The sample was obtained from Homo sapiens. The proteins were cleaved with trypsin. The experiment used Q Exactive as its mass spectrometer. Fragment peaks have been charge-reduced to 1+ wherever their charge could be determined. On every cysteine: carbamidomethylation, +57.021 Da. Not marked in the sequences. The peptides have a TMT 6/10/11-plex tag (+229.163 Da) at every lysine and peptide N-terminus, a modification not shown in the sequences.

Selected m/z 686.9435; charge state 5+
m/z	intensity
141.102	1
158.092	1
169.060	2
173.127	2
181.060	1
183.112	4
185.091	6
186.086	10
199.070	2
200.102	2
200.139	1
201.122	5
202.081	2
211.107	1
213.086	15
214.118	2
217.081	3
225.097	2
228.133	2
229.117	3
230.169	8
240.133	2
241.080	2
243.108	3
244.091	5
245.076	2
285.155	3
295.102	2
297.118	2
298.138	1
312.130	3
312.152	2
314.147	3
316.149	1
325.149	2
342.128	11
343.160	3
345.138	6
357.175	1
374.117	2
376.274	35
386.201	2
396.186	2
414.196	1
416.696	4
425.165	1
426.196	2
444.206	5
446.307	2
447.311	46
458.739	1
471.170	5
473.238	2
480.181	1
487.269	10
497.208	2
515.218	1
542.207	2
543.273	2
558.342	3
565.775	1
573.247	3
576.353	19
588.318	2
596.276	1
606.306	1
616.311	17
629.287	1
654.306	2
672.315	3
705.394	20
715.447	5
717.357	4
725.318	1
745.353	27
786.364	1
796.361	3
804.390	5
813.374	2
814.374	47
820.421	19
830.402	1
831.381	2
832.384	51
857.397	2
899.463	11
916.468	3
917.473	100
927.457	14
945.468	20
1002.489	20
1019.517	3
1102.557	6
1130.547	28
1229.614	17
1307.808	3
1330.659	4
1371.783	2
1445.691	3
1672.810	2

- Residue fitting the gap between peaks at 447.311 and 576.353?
  Delta = 129.042; match: glutamate (E) (residue mass 129.043).

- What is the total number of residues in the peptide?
  Residues: 27.

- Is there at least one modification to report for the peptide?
  Nope.

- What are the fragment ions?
  m/z 376.274: y1
m/z 447.311: y2
m/z 576.353: y3
m/z 705.394: y4
m/z 820.421: y5
m/z 917.473: y6
m/z 487.269: b2
m/z 616.311: b3
m/z 745.353: b4
m/z 832.384: b5
m/z 945.468: b6
m/z 1002.489: b7
m/z 1130.547: b8
m/z 1229.614: b9
m/z 1330.659: b10
m/z 1445.691: b11
m/z 1672.810: b13
m/z 558.342: y3-18
m/z 899.463: y6-18
m/z 814.374: b5-18
m/z 927.457: b6-18
m/z 588.318: a3
m/z 717.357: a4
m/z 804.390: a5
m/z 1102.557: a8
m/z 158.092: internal GQ-28
m/z 173.127: internal SL-28
m/z 183.112: internal SL-18
m/z 185.091: internal PD-28
m/z 186.086: internal GQ
m/z 199.070: internal ES-18
m/z 200.102: internal AQ
m/z 200.139: internal QV-28
m/z 201.122: internal SL
m/z 202.081: internal NS
m/z 211.107: internal VE-18
m/z 213.086: internal PD
m/z 214.118: internal VN
m/z 217.081: internal ES
m/z 228.133: internal QV
m/z 229.117: internal VE
m/z 243.108: internal QN
m/z 244.091: internal DQ
m/z 245.076: internal DE
m/z 285.155: internal GQV
m/z 298.138: internal VTD-18
m/z 312.152: internal VPD
m/z 314.147: internal NAQ
m/z 316.149: internal VTD
m/z 342.128: internal PDE
m/z 343.160: internal DQV
m/z 345.138: internal TDQ
m/z 357.175: internal QVE
m/z 374.117: internal DEE
m/z 386.201: internal SLGQ
m/z 414.196: internal EVNA
m/z 444.206: internal QVTD
m/z 471.170: internal PDEE
m/z 542.207: internal PDEEA
m/z 230.169: whole tag

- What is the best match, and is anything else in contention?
  QEEESLGQVTDQVEVNAQNSVPDEEAK 0.99